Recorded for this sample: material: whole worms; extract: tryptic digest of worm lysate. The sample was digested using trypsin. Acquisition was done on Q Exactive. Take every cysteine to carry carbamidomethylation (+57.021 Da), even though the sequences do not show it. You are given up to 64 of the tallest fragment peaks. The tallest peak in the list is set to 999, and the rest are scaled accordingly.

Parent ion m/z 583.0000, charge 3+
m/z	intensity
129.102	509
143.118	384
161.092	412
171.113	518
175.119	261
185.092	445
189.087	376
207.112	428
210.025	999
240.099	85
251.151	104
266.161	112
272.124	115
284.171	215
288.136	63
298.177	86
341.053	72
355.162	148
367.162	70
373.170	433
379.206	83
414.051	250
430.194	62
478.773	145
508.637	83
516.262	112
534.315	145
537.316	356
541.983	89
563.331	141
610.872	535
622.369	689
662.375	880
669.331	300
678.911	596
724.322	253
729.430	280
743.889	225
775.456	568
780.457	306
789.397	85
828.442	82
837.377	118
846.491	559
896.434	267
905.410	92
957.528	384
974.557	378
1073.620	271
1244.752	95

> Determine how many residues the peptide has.
It contains 17 residues.

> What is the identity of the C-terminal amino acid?
Lysine (K)

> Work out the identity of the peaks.
129.102 y1-18, 143.118 int(IG-28), 161.092 a2, 171.113 int(IG), 189.087 b2, 251.151 int(HL), 266.161 y2-18, 272.124 b3-18, 284.171 y2, 373.170 b4-18, 379.206 int(LGAH), 534.315 y4, 537.316 y10^2+, 622.369 y12^2+, 662.375 y6, 678.911 y13^2+, 729.430 y14^2+, 775.456 y7, 846.491 y8, 957.528 y9-17, 974.557 y9, 1073.620 y10

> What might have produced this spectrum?
STTTIGLVQALGAHLHK (0.99)

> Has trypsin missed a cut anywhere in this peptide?
Missed sites: 0.

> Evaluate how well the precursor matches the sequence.
Calculated m/z 583.0002 implies an error of -0.4 ppm.